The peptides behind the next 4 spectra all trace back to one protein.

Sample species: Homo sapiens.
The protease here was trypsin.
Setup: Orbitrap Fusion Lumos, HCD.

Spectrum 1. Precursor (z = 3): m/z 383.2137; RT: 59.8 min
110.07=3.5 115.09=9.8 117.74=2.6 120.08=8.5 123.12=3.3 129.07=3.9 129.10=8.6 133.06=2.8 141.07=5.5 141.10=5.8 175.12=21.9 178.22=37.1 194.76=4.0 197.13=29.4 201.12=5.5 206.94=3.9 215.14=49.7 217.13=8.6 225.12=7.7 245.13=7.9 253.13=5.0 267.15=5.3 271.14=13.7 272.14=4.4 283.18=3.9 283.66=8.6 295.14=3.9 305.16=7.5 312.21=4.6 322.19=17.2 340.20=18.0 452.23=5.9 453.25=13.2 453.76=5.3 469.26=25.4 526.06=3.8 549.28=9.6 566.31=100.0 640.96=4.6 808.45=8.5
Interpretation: ELPK[+114.0429]PFFR
Match confidence: high, 99%
Fragment assignments: [(566.31, "y4"), (215.14, "a2"), (469.26, "y3"), (175.12, "y1"), (340.20, "b5(2+)"), (322.19, "y2"), (453.25, "y6(2+)"), (549.28, "y4-NH3"), (217.13, "internal-PF-CO"), (283.66, "y4(2+)"), (808.45, "y5"), (120.08, "immonium F"), (245.13, "internal-PF"), (225.12, "b2-H2O"), (305.16, "y2-NH3"), (452.23, "y3-NH3"), (267.15, "internal-FF-CO"), (295.14, "internal-FF")]

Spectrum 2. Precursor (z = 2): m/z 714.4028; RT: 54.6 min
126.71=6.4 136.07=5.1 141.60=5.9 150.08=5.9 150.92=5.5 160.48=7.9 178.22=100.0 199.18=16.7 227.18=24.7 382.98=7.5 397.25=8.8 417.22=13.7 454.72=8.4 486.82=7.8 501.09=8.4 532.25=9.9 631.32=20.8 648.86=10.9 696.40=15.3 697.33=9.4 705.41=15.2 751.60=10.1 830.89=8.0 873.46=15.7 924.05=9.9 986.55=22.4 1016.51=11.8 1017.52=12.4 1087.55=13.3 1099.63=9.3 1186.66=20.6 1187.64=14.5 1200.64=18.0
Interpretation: QLSILK[+114.0429]VDQNR
Match confidence: high, 99%
Fragment assignments: [(986.55, "y7"), (631.32, "y5"), (1186.66, "y9"), (873.46, "y6"), (417.22, "y3"), (532.25, "y4"), (1099.63, "y8")]

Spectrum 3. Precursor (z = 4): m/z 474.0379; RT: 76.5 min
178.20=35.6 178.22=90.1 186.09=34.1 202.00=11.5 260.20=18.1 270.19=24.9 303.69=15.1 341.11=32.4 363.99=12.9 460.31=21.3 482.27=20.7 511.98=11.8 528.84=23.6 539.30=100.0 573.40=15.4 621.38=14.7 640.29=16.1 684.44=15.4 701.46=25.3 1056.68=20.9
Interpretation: RLPDGIGQLK[+114.0429]QLSILK
Match confidence: high, 99%
Fragment assignments: [(539.30, "b5"), (186.09, "internal-GQ"), (701.46, "y6"), (270.19, "b2"), (528.84, "y8(2+)"), (460.31, "y4"), (1056.68, "y8"), (482.27, "b4"), (260.20, "y2"), (684.44, "y6-NH3"), (573.40, "y5"), (621.38, "y10(2+)")]

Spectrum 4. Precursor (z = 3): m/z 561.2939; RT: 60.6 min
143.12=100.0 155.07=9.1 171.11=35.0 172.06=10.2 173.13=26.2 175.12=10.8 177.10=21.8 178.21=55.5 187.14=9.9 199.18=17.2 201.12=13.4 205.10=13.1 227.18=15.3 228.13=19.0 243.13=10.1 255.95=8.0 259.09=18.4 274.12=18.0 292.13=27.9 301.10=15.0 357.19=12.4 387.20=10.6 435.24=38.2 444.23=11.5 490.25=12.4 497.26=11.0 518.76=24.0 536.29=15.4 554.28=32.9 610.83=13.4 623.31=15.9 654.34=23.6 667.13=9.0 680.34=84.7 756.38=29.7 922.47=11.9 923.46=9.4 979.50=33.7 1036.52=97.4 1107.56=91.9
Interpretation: GLGFSIAGGK[+114.0429]GSTPYR
Match confidence: high, 99%
Fragment assignments: [(143.12, "a2"), (1036.52, "y9"), (1107.56, "y10"), (680.34, "y6"), (435.24, "y3"), (171.11, "b2"), (979.50, "y8"), (554.28, "y10(2+)"), (756.38, "y14(2+)"), (292.13, "internal-GFS"), (173.13, "internal-SI-CO"), (518.76, "y9(2+)"), (654.34, "y12(2+)"), (177.10, "internal-GF-CO"), (228.13, "b3"), (274.12, "internal-GFS-H2O"), (623.31, "y5"), (536.29, "y4"), (201.12, "internal-SI"), (610.83, "y11(2+)"), (205.10, "internal-GF"), (357.19, "internal-GGK[+114.0429]"), (490.25, "y8(2+)"), (922.47, "y7"), (444.23, "b5-H2O"), (175.12, "y1")]

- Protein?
  Protein scribble homolog (SCRIB, Q14160).